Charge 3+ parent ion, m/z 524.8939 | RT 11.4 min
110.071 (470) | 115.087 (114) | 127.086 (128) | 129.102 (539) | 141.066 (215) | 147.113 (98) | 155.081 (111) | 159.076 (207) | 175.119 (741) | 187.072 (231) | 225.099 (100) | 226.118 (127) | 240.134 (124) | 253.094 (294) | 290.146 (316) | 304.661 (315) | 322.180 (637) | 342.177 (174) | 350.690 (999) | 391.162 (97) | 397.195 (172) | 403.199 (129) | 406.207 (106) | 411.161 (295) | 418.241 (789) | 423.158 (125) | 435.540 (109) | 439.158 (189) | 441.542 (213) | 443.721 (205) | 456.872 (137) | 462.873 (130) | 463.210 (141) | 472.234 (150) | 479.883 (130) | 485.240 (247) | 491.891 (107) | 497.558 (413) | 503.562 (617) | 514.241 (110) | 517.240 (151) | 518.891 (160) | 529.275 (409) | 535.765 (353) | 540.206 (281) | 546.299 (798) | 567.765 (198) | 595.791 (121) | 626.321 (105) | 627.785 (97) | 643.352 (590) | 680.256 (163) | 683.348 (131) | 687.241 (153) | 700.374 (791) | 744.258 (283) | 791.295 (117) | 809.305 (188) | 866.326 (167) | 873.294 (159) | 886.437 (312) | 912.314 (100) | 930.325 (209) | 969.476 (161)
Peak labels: 110.071 [Imm-H], 127.086 [int(GP-28)], 155.081 [int(GP)], 159.076 [a2], 175.119 [y1], 187.072 [b2], 225.099 [int(DH-28)], 226.118 [int(PQ)], 253.094 [int(DH)], 290.146 [y2], 322.180 [y5^2+], 342.177 [y6-17^2+], 350.690 [y6^2+], 406.207 [y7-18^2+], 411.161 [a4], 418.241 [y3], 439.158 [b4], 443.721 [y8^2+], 462.873 [y12^3+], 463.210 [y12^3+ iso1], 485.240 [y9-64^2+], 503.562 [parent-64^3+], 517.240 [y9^2+], 518.891 [parent-18^3+], 529.275 [y4-17], 535.765 [y10-64^2+], 540.206 [b5], 546.299 [y4], 567.765 [y10^2+], 626.321 [y5-17], 627.785 [y11-17^2+], 643.352 [y5], 683.348 [y6-17], 687.241 [b6], 700.374 [y6], 744.258 [b7], 809.305 [b8-64], 866.326 [b9-64], 886.437 [y8], 912.314 [b9-18], 930.325 [b9], 969.476 [y9-64]
Ranked matches:
  ADDHTM[Oxidation]GEGPQKDR | 99%
PTMs: oxidation on M6
Elemental formula: C61H97N21O26S
Precursor error: -2.3 ppm
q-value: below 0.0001
Measured neutral mass: 1571.660 Da
Order not fixed by the main ion series: A1-D2, D3-H4

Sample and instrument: Sample: Mytilus edulis. The sample: material: digestive gland mitochondria; extract: phosphoprotein enrichment; treatment: hypoxia-reoxygenation (10 min anoxia, 15 min reoxygenation). The protease used was trypsin. Instrument: Q Exactive.